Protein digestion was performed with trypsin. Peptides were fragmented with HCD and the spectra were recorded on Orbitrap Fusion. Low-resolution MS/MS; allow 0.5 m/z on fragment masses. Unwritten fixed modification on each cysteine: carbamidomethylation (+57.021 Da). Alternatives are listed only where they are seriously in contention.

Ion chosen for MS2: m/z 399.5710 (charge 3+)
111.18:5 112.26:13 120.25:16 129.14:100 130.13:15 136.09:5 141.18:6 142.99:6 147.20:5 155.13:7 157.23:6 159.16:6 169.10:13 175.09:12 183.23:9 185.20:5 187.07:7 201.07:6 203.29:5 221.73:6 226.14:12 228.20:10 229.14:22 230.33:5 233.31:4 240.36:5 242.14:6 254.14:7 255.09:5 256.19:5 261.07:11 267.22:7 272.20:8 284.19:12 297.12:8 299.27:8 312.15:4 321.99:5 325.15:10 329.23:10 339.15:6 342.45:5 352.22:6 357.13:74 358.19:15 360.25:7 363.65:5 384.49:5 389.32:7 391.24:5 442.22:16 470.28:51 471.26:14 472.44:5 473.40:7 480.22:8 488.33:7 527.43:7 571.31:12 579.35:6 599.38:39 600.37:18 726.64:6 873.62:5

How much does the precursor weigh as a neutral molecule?
(m/z − 1.00728) × 3 = 1195.691 Da.

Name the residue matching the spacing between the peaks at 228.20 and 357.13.
Gap: 128.93 | Match: glutamate (E) | Residue mass: 129.04

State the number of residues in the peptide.
The peptide has 11 residues.

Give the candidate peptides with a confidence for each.
1) RAEIEAGLKPL, 0.95

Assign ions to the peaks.
- 129.14: a1
- 228.20: b2
- 229.14: y2
- 329.23: a3
- 357.13: b3
- 358.19: b3 isotope
- 442.22: a4
- 470.28: y4 or b4
- 527.43: y5
- 599.38: b5
- 600.37: b5 isotope